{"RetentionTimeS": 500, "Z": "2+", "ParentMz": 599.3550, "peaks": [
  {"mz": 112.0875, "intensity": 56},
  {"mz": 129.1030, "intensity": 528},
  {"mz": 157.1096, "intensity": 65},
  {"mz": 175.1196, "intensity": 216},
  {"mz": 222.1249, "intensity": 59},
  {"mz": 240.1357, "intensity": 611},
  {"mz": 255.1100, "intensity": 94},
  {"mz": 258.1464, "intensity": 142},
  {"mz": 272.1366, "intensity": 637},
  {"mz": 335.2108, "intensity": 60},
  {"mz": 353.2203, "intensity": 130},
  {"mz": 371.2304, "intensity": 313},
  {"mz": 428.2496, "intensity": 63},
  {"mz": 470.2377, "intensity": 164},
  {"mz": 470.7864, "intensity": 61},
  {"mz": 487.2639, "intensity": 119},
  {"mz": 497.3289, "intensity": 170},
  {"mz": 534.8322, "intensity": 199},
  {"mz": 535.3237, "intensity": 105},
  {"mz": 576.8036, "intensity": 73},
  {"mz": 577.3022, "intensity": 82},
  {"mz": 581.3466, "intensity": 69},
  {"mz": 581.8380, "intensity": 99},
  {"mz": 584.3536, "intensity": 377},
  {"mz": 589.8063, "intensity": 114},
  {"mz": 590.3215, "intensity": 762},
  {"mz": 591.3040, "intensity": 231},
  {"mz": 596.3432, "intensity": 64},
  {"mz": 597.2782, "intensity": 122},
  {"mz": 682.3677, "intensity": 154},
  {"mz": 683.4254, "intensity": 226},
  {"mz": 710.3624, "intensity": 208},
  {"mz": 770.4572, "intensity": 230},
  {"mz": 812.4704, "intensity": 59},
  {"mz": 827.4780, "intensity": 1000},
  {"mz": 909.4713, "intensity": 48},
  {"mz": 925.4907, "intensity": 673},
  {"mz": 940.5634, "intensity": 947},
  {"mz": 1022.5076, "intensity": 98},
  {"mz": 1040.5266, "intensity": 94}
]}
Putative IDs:
1) EKLGSVSPRPK (almost certain, 99%)
Modifications: none; Molecular formula: C52H92N16O16; Monoisotopic mass: 1196.6877 Da; Error: +6.4 ppm; Cleavages seen: 7 of 10; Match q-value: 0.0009; From protein: Stage 0 sporulation protein A homolog (SAMN02745219_02223, A0A1M6I6U1); Neutral mass: 1196.695 Da; Residues whose order the peaks leave open: P8-K11
Peak identities: {"y4": 497.33, "y5": 584.35, "y6": 683.43, "y7": 770.46, "y8": 827.48, "y9": 940.56, "y9 2+": 470.79, "y10 2+": 534.83, "b2": 258.15, "b3": 371.23, "b4": 428.25, "y1-H2O": 129.10, "b2-H2O": 240.14, "b3-H2O": 353.22, "b6-H2O": 596.34, "imm. R-NH3": 112.09}

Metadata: The sample comes from Desulfofundulus sp. TPOSR. The sample: strain: TPOSR (DSM 110707); genome: GCF_011393055.1; material: cells; treatment: methanol (20 mM) as electron donor; time: mid-exponential phase. Digest: trypsin. Fragmentation: HCD; instrument: Orbitrap Exploris 480.